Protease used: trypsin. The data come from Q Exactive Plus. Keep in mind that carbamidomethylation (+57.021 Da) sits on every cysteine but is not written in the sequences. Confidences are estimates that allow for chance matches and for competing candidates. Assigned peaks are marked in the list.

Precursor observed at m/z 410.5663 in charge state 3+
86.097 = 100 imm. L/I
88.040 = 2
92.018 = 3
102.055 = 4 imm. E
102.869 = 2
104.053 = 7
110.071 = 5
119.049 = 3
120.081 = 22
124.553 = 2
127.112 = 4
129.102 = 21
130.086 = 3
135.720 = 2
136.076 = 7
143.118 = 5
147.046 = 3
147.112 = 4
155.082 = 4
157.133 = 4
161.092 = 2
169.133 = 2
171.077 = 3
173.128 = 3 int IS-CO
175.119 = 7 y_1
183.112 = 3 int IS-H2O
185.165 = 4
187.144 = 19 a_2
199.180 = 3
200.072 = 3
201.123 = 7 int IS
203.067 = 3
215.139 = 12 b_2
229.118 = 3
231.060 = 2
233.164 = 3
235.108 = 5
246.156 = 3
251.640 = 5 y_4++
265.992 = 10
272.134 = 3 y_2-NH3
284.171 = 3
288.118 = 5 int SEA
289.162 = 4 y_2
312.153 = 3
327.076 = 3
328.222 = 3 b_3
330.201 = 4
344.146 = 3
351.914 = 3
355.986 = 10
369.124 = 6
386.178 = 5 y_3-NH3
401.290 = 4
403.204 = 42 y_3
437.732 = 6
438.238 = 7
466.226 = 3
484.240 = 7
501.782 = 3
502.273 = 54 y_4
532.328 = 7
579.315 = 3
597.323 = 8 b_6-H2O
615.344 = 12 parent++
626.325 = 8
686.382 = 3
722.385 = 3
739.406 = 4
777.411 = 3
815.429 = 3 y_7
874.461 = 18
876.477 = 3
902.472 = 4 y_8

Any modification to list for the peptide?
No, none.

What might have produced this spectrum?
TLISEALVNNR
Estimated confidence: firm

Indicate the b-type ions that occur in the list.
b2 and b3.

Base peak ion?
Identity of m/z 86.097: imm. L/I - the immonium ion of leucine or isoleucine.